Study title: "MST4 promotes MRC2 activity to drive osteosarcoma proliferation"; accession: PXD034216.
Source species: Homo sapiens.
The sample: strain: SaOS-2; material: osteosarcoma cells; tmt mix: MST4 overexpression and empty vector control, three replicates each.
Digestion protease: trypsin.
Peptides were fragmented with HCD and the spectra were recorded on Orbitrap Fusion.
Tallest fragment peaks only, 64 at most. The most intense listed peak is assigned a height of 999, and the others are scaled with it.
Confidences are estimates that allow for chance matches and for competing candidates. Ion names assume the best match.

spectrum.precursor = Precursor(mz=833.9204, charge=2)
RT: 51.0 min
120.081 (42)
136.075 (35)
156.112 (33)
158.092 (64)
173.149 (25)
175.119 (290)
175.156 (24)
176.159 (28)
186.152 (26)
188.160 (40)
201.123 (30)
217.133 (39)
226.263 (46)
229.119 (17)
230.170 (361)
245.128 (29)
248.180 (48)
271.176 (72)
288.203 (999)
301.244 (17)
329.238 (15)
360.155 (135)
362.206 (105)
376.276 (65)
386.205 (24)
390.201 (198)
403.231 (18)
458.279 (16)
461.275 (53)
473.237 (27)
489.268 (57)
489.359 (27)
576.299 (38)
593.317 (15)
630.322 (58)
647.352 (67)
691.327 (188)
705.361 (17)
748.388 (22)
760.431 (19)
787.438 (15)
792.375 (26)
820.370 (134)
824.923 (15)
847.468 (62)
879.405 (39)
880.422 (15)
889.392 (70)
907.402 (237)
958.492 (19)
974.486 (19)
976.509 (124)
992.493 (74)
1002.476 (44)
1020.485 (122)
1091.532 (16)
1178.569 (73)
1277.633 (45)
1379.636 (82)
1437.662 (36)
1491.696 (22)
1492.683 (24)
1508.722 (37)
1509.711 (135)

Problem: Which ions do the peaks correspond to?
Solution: 175.119 [y1 +R] | 288.203 [y2 +L] | 403.231 [y3 +D] | 647.352 [y5 +PF] | 760.431 [y6 +L] | 847.468 [y7 +S] | 976.509 [y8 +E] | 1091.532 [y9 +D] | 1178.569 [y10 +S] | 1277.633 [y11 +V] | 390.201 [b1 +[TMT6plex]-C[Carbamidomethyl]] | 489.268 [b2 +V] | 576.299 [b3 +S] | 691.327 [b4 +D] | 820.370 [b5 +E] | 907.402 [b6 +S] | 1020.485 [b7 +L] | 1379.636 [b10 +PFD] | 158.092 [y1-NH3] | 271.176 [y2-NH3] | 386.205 [y3-NH3] | 630.322 [y5-NH3] | 958.492 [y8-H2O] | 889.392 [b6-H2O] | 1002.476 [b7-H2O] | 362.206 [a1] | 461.275 [a2] | 792.375 [a5] | 879.405 [a6] | 992.493 [a7] | 201.123 [internal SL] | 217.133 [internal PF-CO] | 229.119 [internal DL] | 245.128 [internal PF] | 360.155 [internal PFD] | 473.237 [internal LPFD] | 120.081 [imm. F] | 230.170 [tag ion]

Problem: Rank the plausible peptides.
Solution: [TMT6plex]-C[Carbamidomethyl]VSDESLPFDLR (confidence 99%)

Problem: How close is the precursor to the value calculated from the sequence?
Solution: Calculated m/z 833.9190 implies an error of +1.6 ppm.

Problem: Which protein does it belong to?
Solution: Inositol 1,4,5-trisphosphate-gated calcium channel ITPR2 (ITPR2, Q14571), residues 764 to 775.

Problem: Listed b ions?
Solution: b1, b2, b3, b4, b5, b6, b7 and b10.